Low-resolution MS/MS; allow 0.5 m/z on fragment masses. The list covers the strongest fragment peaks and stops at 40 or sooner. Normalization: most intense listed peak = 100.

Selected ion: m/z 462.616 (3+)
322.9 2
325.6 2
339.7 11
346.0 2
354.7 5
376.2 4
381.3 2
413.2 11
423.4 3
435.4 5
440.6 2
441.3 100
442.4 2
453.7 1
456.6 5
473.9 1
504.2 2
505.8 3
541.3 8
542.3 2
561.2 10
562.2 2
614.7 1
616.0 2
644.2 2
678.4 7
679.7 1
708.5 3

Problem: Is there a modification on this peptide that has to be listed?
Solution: Yep: a TMT 6/10/11-plex tag on the N-terminus, oxidation on M5 and a TMT 6/10/11-plex tag on K8.

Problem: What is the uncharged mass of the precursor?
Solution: 1384.826 Da; that is (m/z − 1.00728) times 3.

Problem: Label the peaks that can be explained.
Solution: 441.3 b6++ | 339.7 b4++ | 413.2 b5++ | 561.2 y3 | 541.3 b3 | 678.4 b4 | 354.7 y4++ | 376.2 y1 | 423.4 y5++ | 708.5 y4 | 505.8 b7++ | 504.2 y2 | 542.3 b3 M+1 | 562.2 y3 M+1

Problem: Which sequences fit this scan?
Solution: [+229.1629]-VLVHM[+15.9949]GQK[+229.1629] [99%]

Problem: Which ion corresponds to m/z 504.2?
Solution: The annotation at m/z 504.2 is y2, which stands for the last 2 residues (QK), charge 1+.